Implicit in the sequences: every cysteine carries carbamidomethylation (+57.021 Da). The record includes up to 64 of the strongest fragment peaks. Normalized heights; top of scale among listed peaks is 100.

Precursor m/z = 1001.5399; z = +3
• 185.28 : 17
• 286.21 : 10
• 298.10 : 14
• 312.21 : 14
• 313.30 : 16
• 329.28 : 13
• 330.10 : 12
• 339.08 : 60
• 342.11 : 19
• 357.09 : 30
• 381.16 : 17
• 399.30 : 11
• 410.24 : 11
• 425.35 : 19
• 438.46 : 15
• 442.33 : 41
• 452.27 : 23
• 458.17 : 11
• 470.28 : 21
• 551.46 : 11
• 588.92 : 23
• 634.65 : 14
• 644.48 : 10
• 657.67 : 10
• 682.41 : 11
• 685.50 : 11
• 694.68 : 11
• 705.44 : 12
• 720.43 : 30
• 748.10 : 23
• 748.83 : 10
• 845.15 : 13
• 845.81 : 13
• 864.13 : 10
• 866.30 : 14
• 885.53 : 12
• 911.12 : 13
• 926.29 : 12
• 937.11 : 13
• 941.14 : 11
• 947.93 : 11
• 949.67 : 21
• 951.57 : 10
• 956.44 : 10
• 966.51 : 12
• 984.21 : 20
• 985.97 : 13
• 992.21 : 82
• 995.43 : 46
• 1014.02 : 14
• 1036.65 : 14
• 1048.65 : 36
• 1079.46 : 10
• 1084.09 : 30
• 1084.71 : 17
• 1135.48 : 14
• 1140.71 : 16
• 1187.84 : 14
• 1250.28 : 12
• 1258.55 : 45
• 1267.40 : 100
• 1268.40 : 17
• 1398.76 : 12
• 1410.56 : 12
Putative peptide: IAATLPGVLALAQGGTAVGTGLNAHPEFAER (strong, 90%)
Mods: none | Chemical formula: C133H216N38O41 | Precursor error: -0.2 ppm | Matched intensity: 42% | Cleavages seen: 10 of 30 | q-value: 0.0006 | Species: Methylorubrum extorquens | Observed mass: 3001.598 Da
Annotation: 339.08 b4-H2O, 357.09 b4, 452.27 b5-H2O, 470.28 b5, 705.44 b8-H2O, 748.10 y6, 864.13 y17++, 885.53 y7, 956.44 y8 or y19++, 992.21 y20++, 995.43 parent-H2O+++, 1048.65 y21++, 1084.09 y22++, 1140.71 y23++, 1267.40 y26++, 1398.76 y13

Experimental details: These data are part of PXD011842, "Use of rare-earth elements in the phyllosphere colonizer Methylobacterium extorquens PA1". Taxonomy: Methylorubrum extorquens PA1. Conditions of this sample: strain: PA1; material: bacterial cells; setting: in planta (Arabidopsis thaliana phyllosphere). Protein digestion was performed with trypsin. The spectra come from Orbitrap Fusion, and fragmentation was by HCD. Fragment tolerance: 0.5 m/z.